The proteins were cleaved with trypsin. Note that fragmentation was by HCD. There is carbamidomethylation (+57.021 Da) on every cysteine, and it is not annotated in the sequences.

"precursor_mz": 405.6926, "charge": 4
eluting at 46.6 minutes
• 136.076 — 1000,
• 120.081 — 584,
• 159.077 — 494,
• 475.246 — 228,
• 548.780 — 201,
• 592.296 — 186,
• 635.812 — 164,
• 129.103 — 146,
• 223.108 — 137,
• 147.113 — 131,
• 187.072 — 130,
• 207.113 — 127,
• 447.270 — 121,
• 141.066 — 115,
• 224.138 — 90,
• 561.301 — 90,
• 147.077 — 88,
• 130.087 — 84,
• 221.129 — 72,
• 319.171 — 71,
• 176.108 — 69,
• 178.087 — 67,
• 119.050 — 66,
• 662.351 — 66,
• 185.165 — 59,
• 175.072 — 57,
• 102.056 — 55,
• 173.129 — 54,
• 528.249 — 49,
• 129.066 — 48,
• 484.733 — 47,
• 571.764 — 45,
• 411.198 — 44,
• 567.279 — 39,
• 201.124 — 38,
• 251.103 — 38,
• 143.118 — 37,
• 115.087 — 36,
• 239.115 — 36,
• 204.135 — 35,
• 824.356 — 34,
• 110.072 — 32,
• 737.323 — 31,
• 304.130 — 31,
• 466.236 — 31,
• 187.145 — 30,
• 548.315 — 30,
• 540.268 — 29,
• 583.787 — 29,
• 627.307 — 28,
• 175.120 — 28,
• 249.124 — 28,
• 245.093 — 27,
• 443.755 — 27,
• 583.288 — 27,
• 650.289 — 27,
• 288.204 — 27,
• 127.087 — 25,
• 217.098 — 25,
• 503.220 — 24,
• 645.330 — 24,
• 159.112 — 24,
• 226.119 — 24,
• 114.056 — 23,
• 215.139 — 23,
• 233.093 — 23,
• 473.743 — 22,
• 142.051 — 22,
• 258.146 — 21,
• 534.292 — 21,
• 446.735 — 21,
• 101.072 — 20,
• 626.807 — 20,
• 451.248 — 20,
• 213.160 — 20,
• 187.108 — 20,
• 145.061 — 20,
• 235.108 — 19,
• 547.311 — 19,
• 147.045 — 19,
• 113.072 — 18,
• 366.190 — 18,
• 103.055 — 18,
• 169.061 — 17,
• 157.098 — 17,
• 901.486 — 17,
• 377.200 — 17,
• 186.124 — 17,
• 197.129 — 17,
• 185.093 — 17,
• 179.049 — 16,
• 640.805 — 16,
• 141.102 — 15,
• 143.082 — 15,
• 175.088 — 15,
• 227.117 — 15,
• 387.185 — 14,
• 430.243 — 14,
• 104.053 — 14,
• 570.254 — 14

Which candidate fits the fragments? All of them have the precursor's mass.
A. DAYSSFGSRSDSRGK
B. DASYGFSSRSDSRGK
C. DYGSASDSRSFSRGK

Candidate A, DAYSSFGSRSDSRGK. Totals of matched b and y ions: 12 for A, 8 for B and 5 for C.

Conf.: 99%
Marked peaks:
ion	m/z
Imm-F	120.081
y1-H2O	129.103
y1-NH3	130.087
Imm-Y	136.076
internal-GS	145.061
internal-SS-CO	147.077
y1	147.113
a2	159.077
b2-H2O	169.061
internal-SS	175.072
y2-H2O	186.124
b2	187.072
y2-NH3	187.108
y2	204.135
internal-AY-CO	207.113
internal-YS-CO	223.108
y4^2	224.138
internal-YS-H2O	233.093
internal-AY	235.108
internal-YS	251.103
y10^3	366.190
y4-NH3	430.243
y8^2	446.735
y4	447.270
y9-H2O^2	466.236
y9^2	475.246
y10-NH3^2	540.268
y10^2	548.780
y11-H2O^2	583.288
y11-NH3^2	583.787
y11^2	592.296
y12-H2O^2	626.807
y12-H2O^2 13C	627.307
y12^2	635.812
b14^2	737.323